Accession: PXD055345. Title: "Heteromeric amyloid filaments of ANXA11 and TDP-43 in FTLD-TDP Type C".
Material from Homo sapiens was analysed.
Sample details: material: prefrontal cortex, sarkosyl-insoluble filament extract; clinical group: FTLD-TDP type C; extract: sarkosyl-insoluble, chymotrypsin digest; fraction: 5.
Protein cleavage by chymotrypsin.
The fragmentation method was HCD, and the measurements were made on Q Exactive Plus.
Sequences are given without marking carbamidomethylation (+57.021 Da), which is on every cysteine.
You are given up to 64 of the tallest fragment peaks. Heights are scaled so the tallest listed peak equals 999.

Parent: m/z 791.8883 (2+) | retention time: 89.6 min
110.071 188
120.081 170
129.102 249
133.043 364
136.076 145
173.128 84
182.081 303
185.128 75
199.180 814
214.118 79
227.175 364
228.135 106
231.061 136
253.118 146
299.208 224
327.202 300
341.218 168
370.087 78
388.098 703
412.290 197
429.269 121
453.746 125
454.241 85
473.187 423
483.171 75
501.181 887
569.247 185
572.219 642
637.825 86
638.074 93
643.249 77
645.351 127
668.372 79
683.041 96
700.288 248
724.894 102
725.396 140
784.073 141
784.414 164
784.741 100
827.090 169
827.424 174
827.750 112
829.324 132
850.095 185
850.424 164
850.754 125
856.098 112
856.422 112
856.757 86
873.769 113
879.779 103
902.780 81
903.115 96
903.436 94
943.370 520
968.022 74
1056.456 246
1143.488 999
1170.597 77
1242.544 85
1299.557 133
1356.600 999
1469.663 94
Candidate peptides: {"ILGGVSLNEMRCAY": "firm"}
PTMs: only the fixed ones
Chemical formula: C67H111N19O21S2
Precursor error: -1.4 ppm
Backbone bonds with an ion: 10 of 13
Protein: Syntaxin-binding protein 1 (STXBP1, P61764)
Position in protein: 541-554
Order not fixed by the main ion series: R11-C12
Assigned peaks:
182.081  y1 +Y
253.118  y2 +A
569.247  y4 +RC
700.288  y5 +M
829.324  y6 +E
943.370  y7 +N
1056.456  y8 +L
1143.488  y9 +S
1242.544  y10 +V
1356.600  y12 +GG
227.175  b2 +IL
341.218  b4 +GG
199.180  a2
214.118  internal-GGV
228.135  internal-LGG
327.202  internal-LGGV
133.043  imm C(cam)
136.076  imm Y